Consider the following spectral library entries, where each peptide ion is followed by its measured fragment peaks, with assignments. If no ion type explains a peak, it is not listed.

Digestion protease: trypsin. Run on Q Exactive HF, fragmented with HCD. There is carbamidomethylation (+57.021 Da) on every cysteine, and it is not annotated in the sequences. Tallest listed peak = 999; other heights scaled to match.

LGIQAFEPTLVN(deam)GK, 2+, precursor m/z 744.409
101.071 112 imm. Q
120.082 151 imm. F
129.103 93 y1-H2O
147.112 95 y1
171.112 124 b2
185.166 80 internal LV-CO
204.135 333 y2
213.159 102 internal LV
227.103 138 internal EP
242.150 391 internal IQ
299.171 189 internal GIQ
319.161 955 y3
370.209 174 internal GIQA
412.256 187 b4
418.229 199 y4
483.293 144 b5
531.320 94 y5
593.802 124 y11-H2O(2+)
729.415 999 y7
858.460 145 y8
1005.526 574 y9
1076.553 841 y10
Est. probability: 0.98